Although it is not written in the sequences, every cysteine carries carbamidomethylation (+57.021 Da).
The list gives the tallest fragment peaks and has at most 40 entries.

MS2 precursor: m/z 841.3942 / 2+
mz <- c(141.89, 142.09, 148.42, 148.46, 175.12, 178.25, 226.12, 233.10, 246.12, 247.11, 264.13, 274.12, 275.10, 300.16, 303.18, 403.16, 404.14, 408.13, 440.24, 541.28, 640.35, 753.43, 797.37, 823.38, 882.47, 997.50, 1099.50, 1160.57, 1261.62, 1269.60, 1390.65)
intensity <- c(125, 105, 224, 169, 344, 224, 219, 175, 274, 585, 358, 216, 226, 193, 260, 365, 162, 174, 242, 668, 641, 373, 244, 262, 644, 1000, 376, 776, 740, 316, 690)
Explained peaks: 175.12 [y1+ +R]; 303.18 [y2+ +Q]; 440.24 [y3+ +H]; 541.28 [y4+ +T]; 640.35 [y5+ +V]; 753.43 [y6+ +I]; 882.47 [y7+ +E]; 997.50 [y8+ +D]; 1160.57 [y9+ +Y]; 1261.62 [y10+ +T]; 1390.65 [y11+ +E]; 274.12 [b2-H2O+]; 275.10 [b2-NH3+]; 403.16 [b3-H2O+]; 404.14 [b3-NH3+]; 264.13 [a2+]
Putative IDs:
- QYETYDEIVTHQR (very strong, 99%)
Modifications: none | Molecular formula: C73H108N20O26 | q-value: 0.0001 | Precursor neutral mass: 1680.774 Da | Order not shown by the fragments: Q1-Y2

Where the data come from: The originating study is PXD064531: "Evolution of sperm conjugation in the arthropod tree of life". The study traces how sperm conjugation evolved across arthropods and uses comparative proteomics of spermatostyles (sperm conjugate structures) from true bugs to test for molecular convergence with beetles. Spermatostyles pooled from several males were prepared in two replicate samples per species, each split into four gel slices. Sample conditions: organism: Cuerna striata; material: spermatostyles (pooled from several males); extract: SDS-PAGE gel slice, in-gel tryptic digest; fraction: gel slice 3. Digestion enzyme: trypsin. Data acquired on Orbitrap Fusion Lumos.